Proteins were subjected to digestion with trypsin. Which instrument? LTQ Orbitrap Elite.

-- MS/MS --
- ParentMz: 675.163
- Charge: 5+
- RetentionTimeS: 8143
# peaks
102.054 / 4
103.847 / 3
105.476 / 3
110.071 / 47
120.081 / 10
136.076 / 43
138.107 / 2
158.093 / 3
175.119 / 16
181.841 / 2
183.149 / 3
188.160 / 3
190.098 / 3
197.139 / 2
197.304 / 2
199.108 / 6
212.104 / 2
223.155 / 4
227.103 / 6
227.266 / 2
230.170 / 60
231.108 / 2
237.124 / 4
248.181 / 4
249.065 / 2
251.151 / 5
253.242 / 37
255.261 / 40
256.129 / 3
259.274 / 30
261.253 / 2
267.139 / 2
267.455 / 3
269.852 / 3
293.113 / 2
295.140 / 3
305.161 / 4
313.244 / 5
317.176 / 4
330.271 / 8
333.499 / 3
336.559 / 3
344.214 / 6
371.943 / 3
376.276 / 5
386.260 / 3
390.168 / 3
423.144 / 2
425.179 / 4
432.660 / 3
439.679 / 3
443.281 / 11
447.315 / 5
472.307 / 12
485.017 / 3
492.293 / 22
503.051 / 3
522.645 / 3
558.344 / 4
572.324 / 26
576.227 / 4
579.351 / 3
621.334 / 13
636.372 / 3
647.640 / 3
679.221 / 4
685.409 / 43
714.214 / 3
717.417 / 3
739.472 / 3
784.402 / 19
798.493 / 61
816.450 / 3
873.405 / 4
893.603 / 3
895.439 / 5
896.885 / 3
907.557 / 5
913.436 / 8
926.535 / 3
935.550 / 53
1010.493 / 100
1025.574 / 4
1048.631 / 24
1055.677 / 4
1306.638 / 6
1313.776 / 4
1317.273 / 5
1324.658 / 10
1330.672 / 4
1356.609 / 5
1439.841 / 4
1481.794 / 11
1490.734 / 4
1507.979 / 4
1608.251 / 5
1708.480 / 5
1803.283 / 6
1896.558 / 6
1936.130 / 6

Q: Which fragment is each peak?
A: y(8) (1010.49); b(5) (798.49); whole tag (230.17); b(6) (935.55); imm H (110.07); b(4) (685.41); imm Y (136.08); b(3) (572.32); b(7) (1048.63); y(4) (492.29); y(6) (784.40); y(1) (175.12); y(5) (621.33); int. NK(tmt) (472.31); y(10) (1481.79); b(2) (443.28); imm F (120.08); y(7) (913.44); int. PE-CO (199.11); int. PE (227.10); b(1) (344.21); int. LH (251.15); a(6) (907.56); int. LH-CO (223.16); imm E (102.05); int. PEYEG (576.23); int. HTEG (425.18); y(2)-NH3 (305.16); int. PEY (390.17); int. PGT (256.13); y(1)-NH3 (158.09); int. EY (293.11); int. GPG (212.10)

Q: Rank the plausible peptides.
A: (tmt)-NVELLHIHTEGPGTYNK(tmt)PEYEGIFR
ID confidence: 99%

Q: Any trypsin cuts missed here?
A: The peptide contains none.

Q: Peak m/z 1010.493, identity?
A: The ion at m/z 1010.493 is y(8), corresponding to the last 8 residues (PEYEGIFR), charge 1+.